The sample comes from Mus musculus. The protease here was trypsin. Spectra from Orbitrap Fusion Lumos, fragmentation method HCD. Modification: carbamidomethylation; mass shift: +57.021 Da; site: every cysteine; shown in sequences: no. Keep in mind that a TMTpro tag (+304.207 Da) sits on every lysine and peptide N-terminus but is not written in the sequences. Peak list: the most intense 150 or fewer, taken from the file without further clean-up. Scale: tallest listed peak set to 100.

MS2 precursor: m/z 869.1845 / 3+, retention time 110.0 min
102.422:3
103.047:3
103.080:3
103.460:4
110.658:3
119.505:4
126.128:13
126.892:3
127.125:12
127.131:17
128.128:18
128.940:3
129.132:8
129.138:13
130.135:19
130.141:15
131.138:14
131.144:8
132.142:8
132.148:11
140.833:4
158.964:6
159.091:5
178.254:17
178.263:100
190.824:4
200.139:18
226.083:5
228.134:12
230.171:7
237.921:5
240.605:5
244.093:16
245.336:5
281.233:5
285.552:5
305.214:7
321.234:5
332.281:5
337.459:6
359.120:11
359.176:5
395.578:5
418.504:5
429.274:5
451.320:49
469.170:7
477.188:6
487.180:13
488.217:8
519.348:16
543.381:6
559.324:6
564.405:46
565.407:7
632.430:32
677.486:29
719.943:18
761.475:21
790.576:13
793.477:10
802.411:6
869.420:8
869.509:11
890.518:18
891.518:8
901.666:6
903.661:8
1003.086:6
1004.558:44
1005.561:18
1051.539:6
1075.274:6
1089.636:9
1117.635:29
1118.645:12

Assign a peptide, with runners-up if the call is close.
- TILEENIQDQDVLLLIK, 0.99

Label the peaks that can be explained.
451.320  y1
564.405  y2
677.486  y3
790.576  y4
903.661  y5
519.348  b2
632.430  b3
761.475  b4
890.518  b5
1004.558  b6
1117.635  b7
200.139  internal-NI-CO
226.083  internal-EN-H2O
228.134  internal-NI
244.093  internal-EN
359.120  internal-DQD
487.180  internal-QDQD
305.214  tag ion
126.128  reporter
127.125  reporter
127.131  reporter
128.128  reporter
129.132  reporter
129.138  reporter
130.135  reporter
130.141  reporter
131.138  reporter
131.144  reporter
132.142  reporter
132.148  reporter
565.407  y2 13C
891.518  b5 13C
1005.561  b6 13C
1118.645  b7 13C

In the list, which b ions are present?
b2, b3, b4, b5, b6 and b7.